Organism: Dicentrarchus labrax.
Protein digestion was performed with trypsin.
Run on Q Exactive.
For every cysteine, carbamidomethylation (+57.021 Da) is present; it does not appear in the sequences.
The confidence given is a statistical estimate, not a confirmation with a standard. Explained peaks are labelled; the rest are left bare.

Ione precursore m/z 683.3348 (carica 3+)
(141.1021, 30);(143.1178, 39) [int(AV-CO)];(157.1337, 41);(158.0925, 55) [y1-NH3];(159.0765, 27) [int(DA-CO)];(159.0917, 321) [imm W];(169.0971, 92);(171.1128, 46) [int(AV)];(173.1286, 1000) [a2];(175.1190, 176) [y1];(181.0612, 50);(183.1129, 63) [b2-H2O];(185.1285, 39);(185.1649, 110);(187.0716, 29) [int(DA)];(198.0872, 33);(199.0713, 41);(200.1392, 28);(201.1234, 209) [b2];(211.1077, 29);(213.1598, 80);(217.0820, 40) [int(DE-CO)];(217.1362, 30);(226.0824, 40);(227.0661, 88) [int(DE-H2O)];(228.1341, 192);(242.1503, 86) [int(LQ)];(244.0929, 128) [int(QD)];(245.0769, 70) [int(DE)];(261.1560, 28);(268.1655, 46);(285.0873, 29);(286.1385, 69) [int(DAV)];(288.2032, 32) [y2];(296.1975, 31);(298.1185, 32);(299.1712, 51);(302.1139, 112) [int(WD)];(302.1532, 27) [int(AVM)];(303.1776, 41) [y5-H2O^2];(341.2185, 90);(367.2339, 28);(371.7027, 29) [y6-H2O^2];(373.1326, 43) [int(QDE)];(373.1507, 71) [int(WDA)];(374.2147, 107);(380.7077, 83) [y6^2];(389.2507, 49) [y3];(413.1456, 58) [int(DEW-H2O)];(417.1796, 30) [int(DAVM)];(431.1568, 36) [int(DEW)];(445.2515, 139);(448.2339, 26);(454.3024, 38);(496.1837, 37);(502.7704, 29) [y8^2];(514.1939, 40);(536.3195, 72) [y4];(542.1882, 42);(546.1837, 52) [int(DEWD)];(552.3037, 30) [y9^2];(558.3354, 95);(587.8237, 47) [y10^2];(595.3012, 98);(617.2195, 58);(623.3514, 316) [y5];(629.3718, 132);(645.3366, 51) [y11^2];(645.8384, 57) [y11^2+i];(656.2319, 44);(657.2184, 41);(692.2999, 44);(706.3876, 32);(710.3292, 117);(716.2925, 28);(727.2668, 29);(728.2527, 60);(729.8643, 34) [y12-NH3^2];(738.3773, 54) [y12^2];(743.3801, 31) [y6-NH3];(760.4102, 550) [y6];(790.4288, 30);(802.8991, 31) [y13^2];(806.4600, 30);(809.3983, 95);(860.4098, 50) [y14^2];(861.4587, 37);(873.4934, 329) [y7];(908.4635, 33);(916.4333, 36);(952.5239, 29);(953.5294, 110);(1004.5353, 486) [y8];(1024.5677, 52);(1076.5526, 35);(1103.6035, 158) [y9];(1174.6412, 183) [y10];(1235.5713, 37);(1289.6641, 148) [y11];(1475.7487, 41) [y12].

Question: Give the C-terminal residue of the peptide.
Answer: Arginine, written R.

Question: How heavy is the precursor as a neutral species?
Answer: With 1.00728 as the proton mass, (m/z − 1.00728) × 3 = 2046.983 Da.

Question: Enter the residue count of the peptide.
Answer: Its length is 17 residues.

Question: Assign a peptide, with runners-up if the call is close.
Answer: SLQDEWDAVMLHSFTLR
Assignment confidence: firm
Alternative assignments: none close

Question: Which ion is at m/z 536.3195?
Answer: m/z 536.3195 represents y4, namely the last 4 residues (FTLR), charge 1+.

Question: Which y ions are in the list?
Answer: y1, y2, y3, y4, y5, y6, y7, y8, y9, y10, y11, y12, y13 and y14.